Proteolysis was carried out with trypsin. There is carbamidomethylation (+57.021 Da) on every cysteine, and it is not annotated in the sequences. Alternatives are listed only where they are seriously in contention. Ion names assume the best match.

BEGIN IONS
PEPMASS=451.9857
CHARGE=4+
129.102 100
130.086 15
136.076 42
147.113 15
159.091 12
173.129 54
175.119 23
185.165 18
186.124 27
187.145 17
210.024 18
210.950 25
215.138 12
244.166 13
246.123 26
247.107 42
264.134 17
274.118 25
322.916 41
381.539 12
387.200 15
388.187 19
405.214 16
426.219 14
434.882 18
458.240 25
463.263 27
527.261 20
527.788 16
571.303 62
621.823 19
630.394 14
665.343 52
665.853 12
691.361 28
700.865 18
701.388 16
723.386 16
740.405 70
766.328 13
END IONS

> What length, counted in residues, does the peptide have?
It has 16 residues.

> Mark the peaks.
  147.113 y1
  244.166 y2
  740.405 y6
  463.263 y8++
  527.788 y9++
  571.303 y10++
  621.823 y11++
  665.343 y12++
  700.865 y13++
  405.214 b3
  129.102 y1-H2O
  130.086 y1-NH3
  723.386 y6-NH3
  274.118 b2-H2O
  387.200 b3-H2O
  388.187 b3-NH3
  458.240 b4-H2O
  264.134 a2
  186.124 internal-GK
  136.076 immonium Y

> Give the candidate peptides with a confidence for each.
* QYLASTSEGKPERNPK, 99%